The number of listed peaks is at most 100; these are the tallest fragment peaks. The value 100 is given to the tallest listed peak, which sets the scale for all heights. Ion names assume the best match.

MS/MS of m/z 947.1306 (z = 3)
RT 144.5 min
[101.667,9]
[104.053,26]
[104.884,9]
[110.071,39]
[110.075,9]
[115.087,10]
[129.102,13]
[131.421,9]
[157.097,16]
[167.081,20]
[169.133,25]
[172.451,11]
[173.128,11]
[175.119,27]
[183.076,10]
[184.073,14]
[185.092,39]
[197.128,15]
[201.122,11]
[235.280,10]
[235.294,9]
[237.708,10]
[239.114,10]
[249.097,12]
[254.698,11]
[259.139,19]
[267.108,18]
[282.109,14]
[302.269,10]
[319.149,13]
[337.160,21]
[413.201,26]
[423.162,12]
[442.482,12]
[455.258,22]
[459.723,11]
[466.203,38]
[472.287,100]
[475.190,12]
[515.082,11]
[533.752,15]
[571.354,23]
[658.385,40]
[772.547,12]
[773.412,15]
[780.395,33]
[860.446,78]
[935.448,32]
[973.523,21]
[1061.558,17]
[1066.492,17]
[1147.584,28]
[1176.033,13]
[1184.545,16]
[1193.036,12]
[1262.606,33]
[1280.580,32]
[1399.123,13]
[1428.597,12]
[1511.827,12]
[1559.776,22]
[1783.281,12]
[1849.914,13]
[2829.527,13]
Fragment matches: [(175.119, "y1 +R"), (472.287, "y4 +PVT"), (571.354, "y5 +V"), (658.385, "y6 +S"), (773.412, "y7 +D"), (860.446, "y8 +S"), (973.523, "y9 +L"), (1147.584, "y11 +SS"), (1262.606, "y12 +D"), (1559.776, "y15 +PSL"), (780.395, "y15^2+"), (337.160, "b3 +AQH"), (466.203, "b4 +E"), (935.448, "b9"), (1066.492, "b10 +M"), (533.752, "b10^2+"), (1280.580, "b12 +VD"), (1184.545, "b23^2+"), (259.139, "y2-NH3"), (455.258, "y4-NH3"), (183.076, "b2-NH3"), (319.149, "b3-H2O"), (459.723, "b9-NH3^2+"), (1176.033, "b23-NH3^2+"), (157.097, "internal PS-CO"), (167.081, "internal PS-H2O"), (169.133, "internal PV-CO"), (173.128, "internal VT-CO"), (185.092, "internal PS"), (197.128, "internal PV"), (201.122, "internal VT"), (239.114, "internal HE-CO"), (249.097, "internal HE-H2O"), (267.108, "internal HE"), (413.201, "internal DPSL"), (104.053, "Imm-M"), (110.071, "Imm-H")]
Potential peptides:
1. AQHEPVTTAMVDPSLDSSLSDSVPVTR [99%]
Elemental formula: C119H195N33O45S; Monoisotopic mass: 2838.3706 Da; Mass error: -0.2 ppm; Intensity explained: 75%; Bonds covered: 14 of 26; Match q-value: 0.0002; Order not shown by the fragments: A1-H3, P5-A9, V11-D12, P13-L15, P24-T26

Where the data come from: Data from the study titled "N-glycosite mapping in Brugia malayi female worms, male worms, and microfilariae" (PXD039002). The biological material was derived from Brugia malayi. The digest was prepared with trypsin. Mass spectrometer used: Q Exactive.